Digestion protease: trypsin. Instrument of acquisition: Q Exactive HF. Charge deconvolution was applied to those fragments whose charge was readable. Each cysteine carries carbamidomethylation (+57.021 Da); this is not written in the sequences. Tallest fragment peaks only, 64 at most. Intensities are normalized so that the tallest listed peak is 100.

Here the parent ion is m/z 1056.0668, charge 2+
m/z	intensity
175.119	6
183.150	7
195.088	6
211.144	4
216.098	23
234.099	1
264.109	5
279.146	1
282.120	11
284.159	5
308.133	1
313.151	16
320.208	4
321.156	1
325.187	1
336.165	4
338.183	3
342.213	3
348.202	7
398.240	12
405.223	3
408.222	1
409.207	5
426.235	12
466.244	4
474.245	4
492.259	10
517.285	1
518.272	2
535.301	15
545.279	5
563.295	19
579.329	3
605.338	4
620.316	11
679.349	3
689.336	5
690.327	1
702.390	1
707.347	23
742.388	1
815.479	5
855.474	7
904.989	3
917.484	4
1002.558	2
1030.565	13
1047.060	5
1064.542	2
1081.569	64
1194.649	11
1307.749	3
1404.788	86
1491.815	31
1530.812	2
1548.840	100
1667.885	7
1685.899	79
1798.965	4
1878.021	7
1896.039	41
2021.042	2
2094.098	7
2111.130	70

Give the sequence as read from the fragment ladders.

The precursor m/z of 1056.0668 at charge 2+ translates to a neutral mass of 2110.119 Da.

Stepping through the y ions from the C-terminus, beginning from water plus a proton (19.018):
y1 175.119: +156.101 = R
y2 338.183: +163.064 = Y
y3 466.244: +128.061 = Q
y4 579.329: +113.085 = L/I
y5 742.388: +163.059 = Y
y6 855.474: +113.086 = L/I
y8 1081.569: +226.095 = possibly E + P (order not shown)
y9 1194.649: +113.080 = L/I
y11 1404.788: +210.139 = possibly L/I + P (order not shown)
y12 1491.815: +87.027 = S
y13 1548.840: +57.025 = G
y14 1685.899: +137.059 = H
y16 1896.039: +210.140 = possibly L/I + P (order not shown)
Gap from the last y ion to MH+: 215.09 = possibly N + T, or Q + S (order not shown)

In the b series, reading runs from the N-terminus and begins at a proton (1.007):
b2 216.098: +215.091 = possibly N + T, or Q + S (order not shown)
b3 313.151: +97.053 = P
b4 426.235: +113.084 = L/I
b5 563.295: +137.060 = H
b6 620.316: +57.021 = G
b7 707.347: +87.031 = S
b9 917.484: +210.137 = possibly L/I + P (order not shown)
b10 1030.565: +113.081 = L/I

The steps fix {215.091}PLHGS{210.137}L{226.095}LYLQYR, where a mass stands for residues that they leave open. I and L are not distinguished.

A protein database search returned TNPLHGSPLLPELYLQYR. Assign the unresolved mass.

215.091 Da is TN, whose residues add up to 215.091.
210.137 Da is PL, whose residues add up to 210.137.
226.095 Da is PE, whose residues add up to 226.095.
Its calculated mass is 2110.121 Da, and the precursor gives 2110.119.

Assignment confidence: 0.99
Fragment assignments:
y1	175.119
internal-PL-CO	183.150
internal-HG	195.088
internal-PL	211.144
b2	216.098
internal-HGS-H2O	264.109
internal-HGS	282.120
b3	313.151
y2-NH3	321.156
internal-NPL	325.187
y2	338.183
internal-PLH	348.202
a4	398.240
internal-PLHG	405.223
b4-H2O	408.222
b4-NH3	409.207
b4	426.235
y3	466.244
internal-PLHGS	492.259
a5	535.301
b5-H2O	545.279
b5	563.295
y4	579.329
b6	620.316
a7	679.349
b7-H2O	689.336
b7-NH3	690.327
b7	707.347
y5	742.388
y6	855.474
b9	917.484
b10	1030.565
parent-H2O++	1047.060
y8-NH3	1064.542
y8	1081.569
y9	1194.649
y11	1404.788
y12	1491.815
y13	1548.840
y14-H2O	1667.885
y14	1685.899
y16-H2O	1878.021
y16	1896.039
parent	2111.130